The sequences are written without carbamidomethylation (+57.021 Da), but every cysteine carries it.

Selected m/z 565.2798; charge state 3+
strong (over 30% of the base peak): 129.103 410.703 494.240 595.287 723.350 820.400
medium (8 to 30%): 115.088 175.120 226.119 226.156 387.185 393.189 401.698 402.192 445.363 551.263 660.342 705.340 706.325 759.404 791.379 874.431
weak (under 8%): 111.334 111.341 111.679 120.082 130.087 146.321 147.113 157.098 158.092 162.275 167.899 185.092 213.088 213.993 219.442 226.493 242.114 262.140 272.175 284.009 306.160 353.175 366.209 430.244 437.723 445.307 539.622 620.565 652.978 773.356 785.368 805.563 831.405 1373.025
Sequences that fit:
  PKTFEGVDPQTTSMR (near certain)
Molecular formula: C72H116N20O25S
Mass error: +2.0 ppm
Share of listed intensity explained: 73%
Protein: Rab GDP dissociation inhibitor alpha (GDI1, P31150)
Species: Homo sapiens
Peak assignments:
m/z 175.120: y1
m/z 306.160: y2
m/z 393.189: y3
m/z 494.240: y4
m/z 595.287: y5
m/z 723.350: y6
m/z 820.400: y7
m/z 410.703: y7^2
m/z 226.156: b2
m/z 660.342: b6
m/z 759.404: b7
m/z 874.431: b8
m/z 437.723: b8^2
m/z 158.092: y1-NH3
m/z 705.340: y6-H2O
m/z 706.325: y6-NH3
m/z 353.175: y6-H2O^2
m/z 401.698: y7-H2O^2
m/z 402.192: y7-NH3^2
m/z 129.103: int(GV-CO)
m/z 157.098: int(GV)
m/z 185.092: int(DP-CO)
m/z 213.088: int(DP)
m/z 226.119: int(PQ)
m/z 120.082: imm. F

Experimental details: The sample derives from Homo sapiens. Spectra were acquired by HCD fragmentation.